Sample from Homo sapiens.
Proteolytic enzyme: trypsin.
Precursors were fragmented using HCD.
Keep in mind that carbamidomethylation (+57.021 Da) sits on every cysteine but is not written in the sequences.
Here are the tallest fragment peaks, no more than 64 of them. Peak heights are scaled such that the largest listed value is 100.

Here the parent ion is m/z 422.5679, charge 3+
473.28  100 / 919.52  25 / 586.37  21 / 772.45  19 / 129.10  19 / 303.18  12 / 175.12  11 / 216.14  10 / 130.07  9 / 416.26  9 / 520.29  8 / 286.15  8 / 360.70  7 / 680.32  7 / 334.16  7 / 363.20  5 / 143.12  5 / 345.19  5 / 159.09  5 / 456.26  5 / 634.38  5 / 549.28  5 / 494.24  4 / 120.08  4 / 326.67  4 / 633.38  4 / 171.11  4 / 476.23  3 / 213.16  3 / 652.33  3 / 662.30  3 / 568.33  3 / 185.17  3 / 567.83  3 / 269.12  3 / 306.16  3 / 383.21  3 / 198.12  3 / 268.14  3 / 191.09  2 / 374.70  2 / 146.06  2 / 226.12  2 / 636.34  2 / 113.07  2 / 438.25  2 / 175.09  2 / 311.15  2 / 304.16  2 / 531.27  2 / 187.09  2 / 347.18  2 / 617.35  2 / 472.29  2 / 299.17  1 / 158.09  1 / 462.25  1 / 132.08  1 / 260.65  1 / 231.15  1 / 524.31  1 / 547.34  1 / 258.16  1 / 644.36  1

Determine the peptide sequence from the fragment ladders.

The precursor ion at m/z 422.5679 carries charge 3+, so its neutral mass is 1264.682 Da.

y ions read from the C-terminal end; the starting point is water plus a proton (19.018):
y1 175.12: +156.10 = R
y2 303.18: +128.06 = Q
y3 416.26: +113.08 = L/I
y4 473.28: +57.02 = G
y5 586.37: +113.09 = L/I
y6 772.45: +186.08 = W
y7 919.52: +147.07 = F
From the last y ion to the whole peptide (MH+): 346.17 = residues left unassigned

In the b series, reading runs from the N-terminus and begins at a proton (1.007):
b ion 347.18: +346.17 = residues left unassigned
b ion 494.24: +147.06 = F
b ion 680.32: +186.08 = W

So far the sequence reads {346.17}FWLGLQR, with masses in place of the unread parts. L is written for L/I.

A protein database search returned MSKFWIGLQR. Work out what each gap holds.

346.17 Da is MSK, whose residues add up to 346.167.
The whole peptide comes to 1264.675 Da, against 1264.682 measured.

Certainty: secure
Peak labels: 473.28 is y4; 919.52 is y7; 586.37 is y5; 772.45 is y6; 303.18 is y2; 175.12 is y1; 216.14 is internal SK; 416.26 is y3; 286.15 is y2-NH3; 680.32 is b5; 334.16 is internal FW; 363.20 is internal SKF; 143.12 is internal IG-CO; 345.19 is internal SKF-H2O; 159.09 is W immonium; 456.26 is y4-NH3; 549.28 is internal SKFW; 494.24 is b4; 120.08 is F immonium; 171.11 is internal IG; 476.23 is b4-H2O; 652.33 is a5; 568.33 is y9++ iso1; 567.83 is y9++; 306.16 is internal FW-CO; 198.12 is internal SK-H2O; 191.09 is a2; 347.18 is b3; 299.17 is internal GLQ; 158.09 is y1-NH3; 462.25 is internal KFW; 524.31 is y8++